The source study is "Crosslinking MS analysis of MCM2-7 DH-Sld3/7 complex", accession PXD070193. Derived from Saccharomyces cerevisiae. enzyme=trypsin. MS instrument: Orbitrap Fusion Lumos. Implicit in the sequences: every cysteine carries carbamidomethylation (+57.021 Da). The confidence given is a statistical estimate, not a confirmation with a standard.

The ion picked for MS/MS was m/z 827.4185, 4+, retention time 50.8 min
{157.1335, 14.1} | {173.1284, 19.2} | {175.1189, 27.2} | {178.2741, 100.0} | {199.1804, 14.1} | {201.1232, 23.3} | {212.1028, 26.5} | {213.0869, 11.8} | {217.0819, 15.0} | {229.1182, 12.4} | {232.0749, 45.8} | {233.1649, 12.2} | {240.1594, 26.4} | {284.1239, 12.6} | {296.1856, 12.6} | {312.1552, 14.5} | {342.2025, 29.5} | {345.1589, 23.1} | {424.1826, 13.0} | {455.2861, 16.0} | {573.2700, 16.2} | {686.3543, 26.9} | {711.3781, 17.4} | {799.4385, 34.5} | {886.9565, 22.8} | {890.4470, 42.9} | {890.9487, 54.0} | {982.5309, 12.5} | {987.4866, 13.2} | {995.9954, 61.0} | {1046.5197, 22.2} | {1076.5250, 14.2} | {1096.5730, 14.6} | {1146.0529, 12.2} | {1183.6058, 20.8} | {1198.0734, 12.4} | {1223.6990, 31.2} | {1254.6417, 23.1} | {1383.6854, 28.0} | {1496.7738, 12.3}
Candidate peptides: {"ACILDILLSSETPNPDAIEASNGTIQEHK[+42.0106]K": "85%", "something unlisted": "15%"}
Precursor error: -0.0 ppm
Bond coverage: 16 of 29
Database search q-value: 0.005
Source protein: DNA replication regulator SLD3 (SLD3, P53135)
Taxon: Saccharomyces cerevisiae
Measured neutral mass: 3305.645 Da
What each peak is:
173.1284	int LS-CO
201.1232	int LS
212.1028	int PN
213.0869	int PD
217.0819	int SE
229.1182	int LD
232.0749	b2
284.1239	int PDA
342.2025	int ILD
345.1589	b3
424.1826	int PNPD
455.2861	int ILDI
573.2700	b5
686.3543	b6
711.3781	y5
799.4385	b7
890.4470	y16^2
890.9487	y16^2+i
982.5309	y8
987.4866	y18-NH3^2
995.9954	y18^2
1046.5197	y19^2
1096.5730	y9
1146.0529	y21-NH3^2
1183.6058	y10
1198.0734	y22^2
1254.6417	y11
1383.6854	y12
1496.7738	y13